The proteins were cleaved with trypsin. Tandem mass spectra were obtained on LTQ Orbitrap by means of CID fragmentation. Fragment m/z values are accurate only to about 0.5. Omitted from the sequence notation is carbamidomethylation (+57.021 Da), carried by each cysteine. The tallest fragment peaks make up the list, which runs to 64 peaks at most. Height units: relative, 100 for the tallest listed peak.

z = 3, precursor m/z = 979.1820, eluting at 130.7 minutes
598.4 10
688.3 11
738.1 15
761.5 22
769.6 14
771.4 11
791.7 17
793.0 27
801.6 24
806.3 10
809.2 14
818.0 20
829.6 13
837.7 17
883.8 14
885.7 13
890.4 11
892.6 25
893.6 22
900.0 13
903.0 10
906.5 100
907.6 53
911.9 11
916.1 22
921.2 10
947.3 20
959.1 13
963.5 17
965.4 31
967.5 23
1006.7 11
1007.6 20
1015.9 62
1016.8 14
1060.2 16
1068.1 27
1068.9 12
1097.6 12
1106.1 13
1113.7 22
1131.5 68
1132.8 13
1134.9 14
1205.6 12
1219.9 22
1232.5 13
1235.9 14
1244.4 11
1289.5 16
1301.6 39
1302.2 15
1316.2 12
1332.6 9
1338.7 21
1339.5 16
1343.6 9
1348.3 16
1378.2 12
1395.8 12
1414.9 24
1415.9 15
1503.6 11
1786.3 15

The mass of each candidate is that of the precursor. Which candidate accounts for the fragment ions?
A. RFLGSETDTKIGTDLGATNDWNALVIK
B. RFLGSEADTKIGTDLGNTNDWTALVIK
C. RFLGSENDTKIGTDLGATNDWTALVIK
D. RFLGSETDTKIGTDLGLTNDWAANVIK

RFLGSETDTKIGTDLGLTNDWAANVIK, choice D.

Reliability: secure
Labelled peaks: 598.4 (y6-NH3); 761.5 (b14 2+); 801.6 (y7); 809.2 (b15-H2O 2+); 818.0 (b15 2+); 837.7 (b16-H2O 2+); 903.0 (b17 2+); 906.5 (b8); 907.6 (b8 iso1); 965.4 (y18 2+); 1007.6 (b9); 1015.9 (y19 2+); 1068.1 (b20 2+); 1113.7 (y10-H2O); 1131.5 (y10); 1232.5 (b23 2+); 1289.5 (b24 2+); 1301.6 (y12); 1338.7 (b25 2+); 1414.9 (y13); 1415.9 (y13 iso1)